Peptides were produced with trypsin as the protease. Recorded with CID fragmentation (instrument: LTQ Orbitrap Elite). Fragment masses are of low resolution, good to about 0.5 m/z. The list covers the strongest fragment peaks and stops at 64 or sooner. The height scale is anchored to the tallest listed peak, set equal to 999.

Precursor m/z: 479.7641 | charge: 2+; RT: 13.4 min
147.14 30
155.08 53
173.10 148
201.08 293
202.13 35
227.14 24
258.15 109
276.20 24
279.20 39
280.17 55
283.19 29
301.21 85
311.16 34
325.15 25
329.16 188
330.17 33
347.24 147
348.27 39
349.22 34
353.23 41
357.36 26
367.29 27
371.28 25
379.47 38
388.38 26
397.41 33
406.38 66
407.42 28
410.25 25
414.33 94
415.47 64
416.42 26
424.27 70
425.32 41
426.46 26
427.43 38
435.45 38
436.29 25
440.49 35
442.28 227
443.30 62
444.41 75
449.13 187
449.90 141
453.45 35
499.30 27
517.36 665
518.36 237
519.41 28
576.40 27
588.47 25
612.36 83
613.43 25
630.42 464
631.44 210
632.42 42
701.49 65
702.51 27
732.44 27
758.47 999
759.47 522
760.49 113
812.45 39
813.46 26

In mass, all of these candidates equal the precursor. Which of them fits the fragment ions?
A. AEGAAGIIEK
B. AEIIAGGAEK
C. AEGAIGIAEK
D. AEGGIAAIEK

AEGAIGIAEK, choice C. Matched b and y ions stand at 12 for A, 10 for B, 16 for C and 10 for D.

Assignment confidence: confident, 99%
What each peak is: 147.14 y1+, 173.10 a2+, 201.08 b2+, 258.15 b3+, 276.20 y2+, 301.21 a4+, 311.16 b4-H2O+, 329.16 b4+, 347.24 y3+, 424.27 b5-H2O+, 442.28 b5+, 517.36 y5+, 518.36 y5+ isotope, 612.36 b7+, 630.42 y6+, 631.44 y6+ isotope, 701.49 y7+, 702.51 y7+ isotope, 758.47 y8+, 759.47 y8+ isotope, 812.45 b9+, 813.46 b9+ isotope